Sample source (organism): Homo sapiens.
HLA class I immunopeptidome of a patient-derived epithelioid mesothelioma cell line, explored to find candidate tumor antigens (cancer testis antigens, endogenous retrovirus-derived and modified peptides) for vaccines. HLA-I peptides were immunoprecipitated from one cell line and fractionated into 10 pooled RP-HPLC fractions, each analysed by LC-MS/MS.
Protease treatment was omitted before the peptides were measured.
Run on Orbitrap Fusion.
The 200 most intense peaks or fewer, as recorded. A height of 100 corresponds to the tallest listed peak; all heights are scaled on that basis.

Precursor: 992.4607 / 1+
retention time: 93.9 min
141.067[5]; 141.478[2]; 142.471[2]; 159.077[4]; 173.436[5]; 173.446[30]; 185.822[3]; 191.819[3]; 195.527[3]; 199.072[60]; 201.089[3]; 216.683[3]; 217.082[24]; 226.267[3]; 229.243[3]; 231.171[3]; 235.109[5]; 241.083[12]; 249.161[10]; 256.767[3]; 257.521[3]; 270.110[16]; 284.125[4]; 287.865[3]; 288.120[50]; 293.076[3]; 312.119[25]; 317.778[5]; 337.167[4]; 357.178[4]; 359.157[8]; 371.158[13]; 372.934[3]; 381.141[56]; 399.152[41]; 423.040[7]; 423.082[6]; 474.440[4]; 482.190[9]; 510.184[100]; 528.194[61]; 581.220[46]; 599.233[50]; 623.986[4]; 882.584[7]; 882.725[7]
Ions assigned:
m/z 231.171: y2
m/z 241.083: b2
m/z 312.119: b3
m/z 399.152: b4
m/z 528.194: b5
m/z 599.233: b6
m/z 381.141: b4-H2O
m/z 510.184: b5-H2O
m/z 581.220: b6-H2O
m/z 284.125: a3
m/z 371.158: a4
m/z 141.067: internal AS-H2O
m/z 159.077: internal AS
m/z 199.072: internal SE-H2O
m/z 201.089: internal EA
m/z 217.082: internal SE
m/z 235.109: internal AY
m/z 270.110: internal EAS-H2O
m/z 288.120: internal EAS
m/z 359.157: internal ASEA
Call: (pyro)-QEASEAYLV - 0.99
Mods: cyclisation to pyroglutamate on the N-terminus
Formula: C44H65N9O17
Error: +3.6 ppm
Bonds covered: 6 of 8
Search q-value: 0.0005
Observed mass: 991.453 Da
Order not fixed by the main ion series: Q1-E2, L8-V9